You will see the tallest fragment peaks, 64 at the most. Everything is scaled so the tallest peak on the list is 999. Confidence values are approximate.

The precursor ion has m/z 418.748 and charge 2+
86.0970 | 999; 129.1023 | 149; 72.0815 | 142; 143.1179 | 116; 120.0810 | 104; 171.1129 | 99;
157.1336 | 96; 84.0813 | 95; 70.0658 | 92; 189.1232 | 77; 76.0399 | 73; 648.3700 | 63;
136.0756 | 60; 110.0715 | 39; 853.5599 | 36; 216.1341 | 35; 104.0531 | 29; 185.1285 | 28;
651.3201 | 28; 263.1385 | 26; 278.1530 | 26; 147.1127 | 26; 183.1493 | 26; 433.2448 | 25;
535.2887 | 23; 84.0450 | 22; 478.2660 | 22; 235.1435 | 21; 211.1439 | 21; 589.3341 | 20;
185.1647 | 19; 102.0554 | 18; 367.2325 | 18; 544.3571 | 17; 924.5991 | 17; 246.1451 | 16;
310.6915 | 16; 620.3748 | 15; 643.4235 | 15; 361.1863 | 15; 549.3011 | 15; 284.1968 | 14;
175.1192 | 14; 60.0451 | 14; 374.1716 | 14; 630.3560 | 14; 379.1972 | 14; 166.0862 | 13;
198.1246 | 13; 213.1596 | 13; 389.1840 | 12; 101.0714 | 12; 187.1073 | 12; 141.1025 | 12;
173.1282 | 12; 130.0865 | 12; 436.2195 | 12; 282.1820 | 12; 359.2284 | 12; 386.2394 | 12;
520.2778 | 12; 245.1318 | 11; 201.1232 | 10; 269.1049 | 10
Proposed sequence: SKYVLGLG
Confidence: probable
Could also be: none found
Chemical formula: C39H65N9O11
Share of listed intensity explained: 61%
Backbone bonds with an ion: 6 of 7
Observed mass: 835.481 Da
Termini: one end was not made by the enzyme
Matched peaks: 60.0451 = a1, 72.0815 = V immonium, 76.0399 = y1, 84.0813 = K-17 immonium, 86.0970 = L/I immonium, 136.0756 = Y immonium, 171.1129 = y2-18, 185.1647 = VL-28 internal, 189.1232 = y2, 198.1246 = b2-18, 213.1596 = VL internal, 216.1341 = b2, 235.1435 = YV-28 internal, 246.1451 = y3, 263.1385 = YV internal, 284.1968 = LGL internal, 359.2284 = y4, 361.1863 = b3-18, 379.1972 = b3, 433.2448 = YVLG internal, 478.2660 = b4, 620.3748 = a6, 630.3560 = b6-18, 648.3700 = b6

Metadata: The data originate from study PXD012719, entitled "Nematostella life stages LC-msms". Source organism: Nematostella vectensis. The proteins had been digested by trypsin. MS/MS acquired on Q Exactive. The software merged each recognised isotope cluster into one peak at charge 1.